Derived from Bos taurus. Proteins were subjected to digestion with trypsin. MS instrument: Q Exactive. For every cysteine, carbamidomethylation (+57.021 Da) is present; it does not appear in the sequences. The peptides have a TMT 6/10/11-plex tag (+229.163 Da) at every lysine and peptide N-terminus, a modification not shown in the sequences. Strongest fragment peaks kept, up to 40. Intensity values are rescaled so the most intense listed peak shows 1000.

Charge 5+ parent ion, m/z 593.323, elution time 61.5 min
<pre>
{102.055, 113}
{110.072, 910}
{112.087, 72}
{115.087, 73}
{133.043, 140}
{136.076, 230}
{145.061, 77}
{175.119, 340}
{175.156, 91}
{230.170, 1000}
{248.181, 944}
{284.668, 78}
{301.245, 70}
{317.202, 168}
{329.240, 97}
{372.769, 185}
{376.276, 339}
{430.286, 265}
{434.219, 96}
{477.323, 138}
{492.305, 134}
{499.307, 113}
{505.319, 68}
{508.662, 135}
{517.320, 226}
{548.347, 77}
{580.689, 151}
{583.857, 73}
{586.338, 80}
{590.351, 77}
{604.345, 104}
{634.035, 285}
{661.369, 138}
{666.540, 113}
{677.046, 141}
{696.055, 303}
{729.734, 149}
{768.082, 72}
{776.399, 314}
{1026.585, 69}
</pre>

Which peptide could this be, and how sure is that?
SLSSGDTGECTDKAHVDVKLR [secure]

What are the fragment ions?
m/z 230.170: intact tag
m/z 110.072: Imm-H
m/z 175.119: y1
m/z 776.399: b6
m/z 696.055: y14³⁺
m/z 634.035: y12³⁺
m/z 430.286: b2
m/z 517.320: b3
m/z 372.769: y4²⁺
m/z 317.202: b1
m/z 580.689: y11³⁺
m/z 729.734: y15³⁺
m/z 677.046: y13³⁺
m/z 133.043: Imm-C(cam)
m/z 661.369: b5
m/z 508.662: y9³⁺
m/z 102.055: Imm-E
m/z 499.307: b3-H2O
m/z 604.345: b4
m/z 586.338: b4-H2O
m/z 548.347: y7²⁺
m/z 145.061: internal SG
m/z 583.857: y8²⁺
m/z 768.082: y16³⁺
m/z 112.087: Imm-R-NH3

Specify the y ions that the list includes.
y1, y4, y7, y8, y9, y11, y12, y13, y14, y15 and y16.

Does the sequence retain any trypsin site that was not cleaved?
n = 2; after K13 and K19.

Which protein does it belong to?
Kininogen-2 (KNG2, P01045), residues 219 to 239 (other genes whose proteins hold it: 1).